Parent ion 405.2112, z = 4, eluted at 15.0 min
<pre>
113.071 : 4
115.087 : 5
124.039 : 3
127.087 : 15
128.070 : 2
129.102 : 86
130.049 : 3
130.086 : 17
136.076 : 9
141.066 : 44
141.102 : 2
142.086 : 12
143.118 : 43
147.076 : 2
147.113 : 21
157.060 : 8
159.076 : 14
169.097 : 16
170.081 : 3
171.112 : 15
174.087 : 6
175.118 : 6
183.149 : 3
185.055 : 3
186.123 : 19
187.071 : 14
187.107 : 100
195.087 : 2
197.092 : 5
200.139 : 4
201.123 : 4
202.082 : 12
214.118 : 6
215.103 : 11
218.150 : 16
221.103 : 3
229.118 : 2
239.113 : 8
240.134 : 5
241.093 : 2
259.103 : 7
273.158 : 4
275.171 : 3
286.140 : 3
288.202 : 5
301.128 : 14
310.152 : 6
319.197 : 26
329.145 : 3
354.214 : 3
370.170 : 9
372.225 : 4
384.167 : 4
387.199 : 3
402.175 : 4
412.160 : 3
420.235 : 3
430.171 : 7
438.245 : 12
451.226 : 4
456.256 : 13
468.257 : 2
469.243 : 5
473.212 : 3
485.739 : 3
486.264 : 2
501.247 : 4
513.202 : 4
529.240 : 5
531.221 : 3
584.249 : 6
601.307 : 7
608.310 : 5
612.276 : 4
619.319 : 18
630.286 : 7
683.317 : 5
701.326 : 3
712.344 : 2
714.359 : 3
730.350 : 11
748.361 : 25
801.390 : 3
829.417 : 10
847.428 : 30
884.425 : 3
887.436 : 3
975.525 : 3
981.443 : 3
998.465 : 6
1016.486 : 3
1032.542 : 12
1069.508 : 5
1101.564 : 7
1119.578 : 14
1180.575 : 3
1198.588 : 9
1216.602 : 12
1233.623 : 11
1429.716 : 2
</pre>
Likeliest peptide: VADVNSGKVEYHTAK
P(correct): 99%
Modified residues: none
Calculated monoisotopic mass: 1616.8158 Da
Mass error: -0.1 ppm
Bonds covered: 13 of 14
Taxon: Priestia megaterium
Measured neutral mass: 1616.816 Da
Order not fixed by the main ion series: V1-A2
Assignments: 129.102 -> y1-H2O, 143.118 -> a2, 847.428 -> y7, 319.197 -> y3, 748.361 -> y6, 147.113 -> y1, 619.319 -> y5, 130.086 -> y1-NH3, 218.150 -> y2, 171.112 -> b2, 1119.578 -> y10, 456.256 -> y4, 1032.542 -> y9, 438.245 -> y4-H2O, 1216.602 -> y11-NH3, 730.350 -> y6-H2O, 1233.623 -> y11, 829.417 -> y7-H2O, 136.076 -> immonium Y, 430.171 -> int EYH, 601.307 -> y5-H2O, 259.103 -> int NSG, 1101.564 -> y10-H2O, 310.152 -> int HTA, 529.240 -> int VEYH, 608.310 -> y11-H2O++, 372.225 -> int SGKV, 273.158 -> int SGK, 402.175 -> int YHT, 384.167 -> int YHT-H2O, 200.139 -> y2-H2O, 201.123 -> y2-NH3, 329.145 -> int DVN, 531.221 -> int EYHT, 286.140 -> b3, 975.525 -> y8, 412.160 -> int EYH-H2O, 473.212 -> int YHTA, 387.199 -> int NSGK, 241.093 -> int NSG-H2O, 1429.716 -> y13-H2O

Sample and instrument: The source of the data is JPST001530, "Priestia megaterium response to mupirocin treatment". Sample species: Priestia megaterium NBRC 15308 = ATCC 14581. Conditions of this sample: strain: NBRC 15308 (ATCC 14581). Digestion: trypsin. Spectra were acquired on Q Exactive.